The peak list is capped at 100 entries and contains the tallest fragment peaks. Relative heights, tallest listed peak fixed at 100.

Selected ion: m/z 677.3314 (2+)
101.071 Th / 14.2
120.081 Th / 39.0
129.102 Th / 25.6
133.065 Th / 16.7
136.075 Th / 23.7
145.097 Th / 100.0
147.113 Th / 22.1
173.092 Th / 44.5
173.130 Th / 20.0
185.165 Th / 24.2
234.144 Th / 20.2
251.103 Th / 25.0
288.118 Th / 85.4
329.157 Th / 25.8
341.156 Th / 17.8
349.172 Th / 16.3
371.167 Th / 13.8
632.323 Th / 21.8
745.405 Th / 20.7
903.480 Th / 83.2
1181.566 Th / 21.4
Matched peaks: y1 +K (147.113), y6 (632.323), y7 +L (745.405), y9 +GT (903.480), y11 +DY (1181.566), b2 +TA (173.092), b3 +D (288.118), y1-18 (129.102), a2 (145.097), imm. Y (136.075)
Putative peptide: TADYGTLEAAVDK
Match confidence: near certain
Alternative assignments: nothing close
Modified residues: none; Calculated monoisotopic mass: 1352.6460 Da; Matched intensity: 66%; Backbone bonds with an ion: 6 of 12; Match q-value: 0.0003; Species: Chlamydomonas reinhardtii; Neutral mass: 1352.648 Da; Residues the ladder does not order: T1-A2, G5-T6, E8-D12

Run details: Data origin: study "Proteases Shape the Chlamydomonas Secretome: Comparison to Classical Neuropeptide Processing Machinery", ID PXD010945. The sample was prepared from Chlamydomonas reinhardtii. The sample: material: soluble secretome of mating gametes; extract: SDS-PAGE gel slice, tryptic digest. Proteins were proteolysed with trypsin. Tandem mass spectra were obtained on Orbitrap Fusion.